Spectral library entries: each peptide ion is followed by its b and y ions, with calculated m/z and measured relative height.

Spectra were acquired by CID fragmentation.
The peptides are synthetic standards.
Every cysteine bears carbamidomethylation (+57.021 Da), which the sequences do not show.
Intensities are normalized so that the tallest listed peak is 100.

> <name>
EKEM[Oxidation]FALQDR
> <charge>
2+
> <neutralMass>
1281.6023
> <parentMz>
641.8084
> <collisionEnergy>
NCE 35
(258.145, 7) <b2>
(290.146, 21) <y2>
(387.187, 25) <b3>
(418.204, 61) <y3>
(433.210, 7) <b7²⁺>
(513.240, 11) <y8²⁺>
(531.289, 68) <y4>
(534.223, 7) <b4>
(554.753, 18) <b9²⁺>
(577.287, 71) <y9²⁺>
(602.326, 100) <y5>
(681.291, 7) <b5>
(749.394, 71) <y6>
(752.328, 7) <b6>
(865.412, 11) <b7>
(896.429, 57) <y7>
(993.471, 7) <b8>
(1025.472, 96) <y8>
(1108.498, 21) <b9>
//

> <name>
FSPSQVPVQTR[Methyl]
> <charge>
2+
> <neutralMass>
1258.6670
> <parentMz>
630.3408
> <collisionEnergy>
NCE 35
(513.291, 100) <y9²⁺>
(547.251, 4) <b5>
(556.807, 2) <y10²⁺>
(614.362, 40) <y5>
(646.320, 14) <b6>
(713.430, 10) <y6>
(841.489, 3) <y7>
(842.441, 1) <b8>
(928.521, 2) <y8>
(1025.574, 2) <y9>
//

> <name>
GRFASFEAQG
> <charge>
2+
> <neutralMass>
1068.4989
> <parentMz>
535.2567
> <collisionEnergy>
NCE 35
(204.098, 4) <y2>
(275.135, 4) <y3>
(398.193, 2) <b7²⁺>
(404.178, 4) <y4>
(432.235, 6) <b4>
(433.711, 31) <b8²⁺>
(497.741, 100) <b9²⁺>
(506.746, 6) <y9²⁺>
(519.267, 6) <b5>
(551.246, 3) <y5>
(638.278, 6) <y6>
(666.336, 10) <b6>
(709.315, 3) <y7>
(795.378, 22) <b7>
(856.384, 1) <y8>
(866.416, 18) <b8>
//

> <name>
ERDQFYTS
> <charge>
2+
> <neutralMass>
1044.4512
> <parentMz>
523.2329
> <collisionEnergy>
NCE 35
(207.098, 25) <y2>
(265.122, 4) <b4²⁺>
(286.151, 1) <b2>
(370.161, 8) <y3>
(401.178, 2) <b3>
(420.188, 5) <b6²⁺>
(470.712, 100) <b7²⁺>
(529.237, 3) <b4>
(676.305, 14) <b5>
(760.315, 1) <y6>
(839.368, 49) <b6>
(940.416, 12) <b7>
//

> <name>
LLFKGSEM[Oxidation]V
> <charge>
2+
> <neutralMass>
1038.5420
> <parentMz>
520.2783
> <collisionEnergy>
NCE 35
(227.175, 28) <b2>
(265.122, 6) <y2>
(374.244, 5) <b3>
(394.164, 2) <y3>
(407.194, 4) <y7²⁺>
(461.739, 59) <b8²⁺>
(463.736, 4) <y8²⁺>
(481.196, 1) <y4>
(502.339, 14) <b4>
(538.218, 5) <y5>
(646.392, 4) <b6>
(666.313, 9) <y6>
(775.435, 13) <b7>
(813.381, 100) <y7>
(922.470, 14) <b8>
(926.465, 4) <y8>
//

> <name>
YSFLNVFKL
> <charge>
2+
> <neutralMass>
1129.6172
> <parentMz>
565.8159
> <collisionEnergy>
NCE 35
(251.103, 29) <b2>
(260.197, 50) <y2>
(398.171, 29) <b3>
(407.265, 64) <y3>
(440.768, 36) <y7²⁺>
(484.284, 14) <y8²⁺>
(500.269, 29) <b8²⁺>
(506.334, 57) <y4>
(511.255, 21) <b4>
(620.377, 43) <y5>
(625.298, 29) <b5>
(724.366, 43) <b6>
(733.461, 43) <y6>
(871.435, 79) <b7>
(880.529, 100) <y7>
(967.561, 14) <y8>
(999.530, 36) <b8>
//

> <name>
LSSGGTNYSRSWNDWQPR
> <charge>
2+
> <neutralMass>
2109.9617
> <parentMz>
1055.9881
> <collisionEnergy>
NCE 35
(400.230, 1) <y3>
(586.310, 88) <y4>
(666.316, 1) <y10²⁺>
(701.337, 3) <y5>
(747.847, 2) <y11²⁺>
(815.379, 4) <y6>
(912.414, 3) <y15²⁺>
(955.930, 4) <y16²⁺>
(999.446, 1) <y17²⁺>
(1001.459, 4) <y7>
(1023.485, 11) <b10>
(1088.491, 9) <y8>
(1110.517, 1) <b11>
(1410.640, 4) <b13>
(1525.667, 100) <b14>
(1711.746, 3) <b15>
(1839.804, 7) <b16>
//

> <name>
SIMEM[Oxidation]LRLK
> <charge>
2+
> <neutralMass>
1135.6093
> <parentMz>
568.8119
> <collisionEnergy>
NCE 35
(201.123, 14) <b2>
(260.197, 8) <y2>
(332.164, 5) <b3>
(338.712, 2) <y5²⁺>
(403.234, 5) <y6²⁺>
(416.298, 15) <y3>
(439.217, 2) <b7²⁺>
(461.206, 5) <b4>
(468.754, 100) <y7²⁺>
(495.759, 1) <b8²⁺>
(525.296, 10) <y8²⁺>
(529.382, 19) <y4>
(608.242, 2) <b5>
(676.417, 24) <y5>
(721.326, 2) <b6>
(805.460, 32) <y6>
(877.427, 17) <b7>
(936.501, 53) <y7>
(990.511, 17) <b8>
//

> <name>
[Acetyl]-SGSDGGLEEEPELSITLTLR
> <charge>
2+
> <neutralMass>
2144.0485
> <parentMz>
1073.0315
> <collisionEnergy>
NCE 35
(389.251, 17) <y3>
(502.335, 8) <y4>
(503.173, 9) <b6>
(571.843, 2) <y10²⁺>
(603.382, 17) <y5>
(616.257, 16) <b7>
(636.364, 2) <y11²⁺>
(700.885, 8) <y12²⁺>
(716.466, 12) <y6>
(745.300, 16) <b8>
(765.406, 3) <y13²⁺>
(803.499, 26) <y7>
(850.459, 8) <y15²⁺>
(874.342, 25) <b9>
(916.583, 16) <y8>
(936.483, 16) <y17²⁺>
(980.000, 6) <y18²⁺>
(1003.385, 35) <b10>
(1008.510, 38) <y19²⁺>
(1045.625, 15) <y9>
(1100.438, 46) <b11>
(1142.678, 100) <y10>
(1229.480, 3) <b12>
(1271.721, 29) <y11>
(1342.564, 13) <b13>
(1400.763, 16) <y12>
(1429.597, 7) <b14>
(1529.806, 8) <y13>
(1542.681, 5) <b15>
(1642.890, 2) <y14>
(1643.728, 3) <b16>
(1756.812, 7) <b17>
(1857.860, 4) <b18>
(1970.944, 6) <b19>
//

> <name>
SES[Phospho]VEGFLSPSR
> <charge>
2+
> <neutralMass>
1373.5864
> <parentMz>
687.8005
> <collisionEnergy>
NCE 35
(217.082, 3) <b2>
(262.151, 7) <y2>
(353.698, 5) <y6²⁺>
(359.204, 34) <y3>
(382.208, 6) <y7²⁺>
(384.080, 5) <b3>
(446.236, 71) <y4>
(446.730, 11) <y8²⁺>
(483.149, 10) <b4>
(496.264, 15) <y9²⁺>
(559.320, 40) <y5>
(579.763, 10) <y10²⁺>
(612.191, 15) <b5>
(644.284, 40) <y11²⁺>
(669.213, 100) <b6>
(706.388, 8) <y6>
(763.410, 23) <y7>
(816.281, 4) <b7>
(892.452, 24) <y8>
(929.365, 11) <b8>
(991.521, 2) <y9>
(1016.397, 6) <b9>
(1113.450, 4) <b10>
(1158.519, 5) <y10>
(1200.482, 2) <b11>
//

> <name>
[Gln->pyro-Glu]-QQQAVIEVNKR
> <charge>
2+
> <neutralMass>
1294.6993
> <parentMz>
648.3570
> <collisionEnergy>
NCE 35
(240.098, 8) <b2>
(303.214, 3) <y2>
(368.156, 63) <b3>
(379.730, 2) <y6²⁺>
(417.257, 15) <y3>
(429.264, 3) <y7²⁺>
(439.194, 84) <b4>
(464.782, 5) <y8²⁺>
(516.325, 31) <y4>
(528.812, 6) <y9²⁺>
(538.262, 37) <b5>
(651.346, 4) <b6>
(758.452, 100) <y6>
(780.389, 3) <b7>
(857.520, 36) <y7>
(928.557, 14) <y8>
(1056.616, 1) <y9>
//

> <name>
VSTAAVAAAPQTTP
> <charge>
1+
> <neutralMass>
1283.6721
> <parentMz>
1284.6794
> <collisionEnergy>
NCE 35
(543.277, 24) <y5>
(600.335, 3) <b7>
(614.314, 8) <y6>
(671.372, 3) <b8>
(685.352, 3) <y7>
(742.409, 29) <b9>
(839.462, 2) <b10>
(855.457, 2) <y9>
(926.494, 3) <y10>
(967.521, 4) <b11>
(1068.568, 13) <b12>
(1098.579, 4) <y12>
(1169.616, 100) <b13>
//

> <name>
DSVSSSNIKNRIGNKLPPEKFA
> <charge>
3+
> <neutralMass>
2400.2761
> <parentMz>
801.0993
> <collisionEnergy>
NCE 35
(237.123, 2) <y2>
(302.135, 2) <b3>
(344.687, 2) <y6²⁺>
(365.218, 5) <y3>
(389.167, 3) <b4>
(476.199, 2) <b5>
(494.261, 2) <y4>
(516.751, 2) <b10²⁺>
(550.809, 2) <y10²⁺>
(563.231, 3) <b6>
(591.314, 7) <y5>
(594.802, 11) <b11²⁺>
(607.351, 5) <y11²⁺>
(651.344, 7) <b12²⁺>
(677.274, 7) <b7>
(679.855, 8) <b13²⁺>
(685.401, 10) <y12²⁺>
(688.366, 69) <y6>
(736.876, 11) <b14²⁺>
(742.423, 14) <y13²⁺>
(790.358, 8) <b8>
(806.470, 1) <y14²⁺>
(857.466, 59) <b16²⁺>
(863.012, 7) <y15²⁺>
(905.992, 12) <b17²⁺>
(918.453, 6) <b9>
(920.034, 17) <y16²⁺>
(929.545, 6) <y8>
(954.518, 11) <b18²⁺>
(963.550, 23) <y17²⁺>
(1007.066, 34) <y18²⁺>
(1019.040, 25) <b19²⁺>
(1032.496, 2) <b10>
(1043.588, 15) <y9>
(1050.582, 100) <y19²⁺>
(1083.087, 50) <b20²⁺>
(1100.116, 11) <y20²⁺>
(1100.610, 14) <y10>
(1143.632, 1) <y21²⁺>
(1188.597, 1) <b11>
(1213.694, 2) <y11>
(1301.681, 2) <b12>
(1713.924, 2) <b16>
//

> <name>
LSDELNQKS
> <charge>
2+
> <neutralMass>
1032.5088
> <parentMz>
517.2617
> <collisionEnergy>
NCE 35
(201.123, 24) <b2>
(234.145, 14) <y2>
(295.169, 2) <y5²⁺>
(316.150, 8) <b3>
(359.690, 1) <y6²⁺>
(362.203, 9) <y3>
(417.204, 18) <y7²⁺>
(445.193, 51) <b4>
(460.720, 19) <y8²⁺>
(464.740, 65) <b8²⁺>
(476.246, 59) <y4>
(558.277, 43) <b5>
(589.330, 40) <y5>
(672.320, 15) <b6>
(718.373, 29) <y6>
(800.378, 39) <b7>
(833.400, 100) <y7>
(920.432, 38) <y8>
(928.473, 9) <b8>
//